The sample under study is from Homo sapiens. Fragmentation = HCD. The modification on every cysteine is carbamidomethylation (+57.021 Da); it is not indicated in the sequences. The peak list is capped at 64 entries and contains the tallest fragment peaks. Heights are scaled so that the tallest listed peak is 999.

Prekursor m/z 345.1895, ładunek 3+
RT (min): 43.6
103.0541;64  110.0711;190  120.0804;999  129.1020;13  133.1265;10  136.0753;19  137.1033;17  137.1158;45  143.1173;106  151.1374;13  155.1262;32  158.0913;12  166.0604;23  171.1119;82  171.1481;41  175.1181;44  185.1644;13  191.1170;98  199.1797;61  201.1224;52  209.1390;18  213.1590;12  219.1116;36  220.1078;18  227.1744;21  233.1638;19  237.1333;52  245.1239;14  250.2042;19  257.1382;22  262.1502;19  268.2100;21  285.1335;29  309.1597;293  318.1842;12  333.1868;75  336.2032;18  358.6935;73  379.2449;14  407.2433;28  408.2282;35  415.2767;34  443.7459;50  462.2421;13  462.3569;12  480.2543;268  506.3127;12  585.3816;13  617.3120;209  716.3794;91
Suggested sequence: FAVVHFASR, probability 99%
Modified residues: none
Molecular formula: C49H72N14O11
Calculated monoisotopic mass: 1032.5505 Da
Precursor mass error: -3.7 ppm
Protein match: Large ribosomal subunit protein bL21m (MRPL21, Q7Z2W9)
Residues: 96-104
Species: Homo sapiens
Neutral mass: 1032.547 Da
Fragment ions: 110.0711 imm(H), 120.0804 imm(F), 143.1173 internal AV-CO, 158.0913 y1-NH3, 171.1119 internal AV, 175.1181 y1, 191.1170 a2, 209.1390 internal VH-CO, 219.1116 b2, 237.1333 internal VH, 245.1239 y2-NH3, 257.1382 internal HF-CO, 262.1502 y2, 285.1335 internal HF, 309.1597 y5++, 333.1868 y3, 336.2032 internal VVH, 358.6935 y6++, 408.2282 y7++, 443.7459 y8++, 462.2421 y4-H2O, 480.2543 y4, 617.3120 y5, 716.3794 y6